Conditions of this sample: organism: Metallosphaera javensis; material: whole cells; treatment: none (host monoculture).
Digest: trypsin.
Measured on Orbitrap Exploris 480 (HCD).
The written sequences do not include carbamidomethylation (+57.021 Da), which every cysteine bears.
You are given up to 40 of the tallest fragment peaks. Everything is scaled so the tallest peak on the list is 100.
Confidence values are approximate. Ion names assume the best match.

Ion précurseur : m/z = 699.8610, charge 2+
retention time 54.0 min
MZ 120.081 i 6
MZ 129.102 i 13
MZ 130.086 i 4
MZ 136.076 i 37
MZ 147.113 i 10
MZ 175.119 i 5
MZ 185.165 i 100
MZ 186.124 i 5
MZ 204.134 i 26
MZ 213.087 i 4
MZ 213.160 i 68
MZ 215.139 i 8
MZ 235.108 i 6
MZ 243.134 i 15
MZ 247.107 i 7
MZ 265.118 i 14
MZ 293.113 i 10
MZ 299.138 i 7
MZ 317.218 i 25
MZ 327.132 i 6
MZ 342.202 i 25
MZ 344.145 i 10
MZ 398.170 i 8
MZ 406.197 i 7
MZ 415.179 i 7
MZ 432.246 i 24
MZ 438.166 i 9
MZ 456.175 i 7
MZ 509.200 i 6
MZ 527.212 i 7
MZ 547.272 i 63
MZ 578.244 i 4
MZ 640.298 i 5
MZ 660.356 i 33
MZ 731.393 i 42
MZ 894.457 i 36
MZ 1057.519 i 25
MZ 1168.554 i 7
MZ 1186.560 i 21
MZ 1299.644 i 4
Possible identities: unknown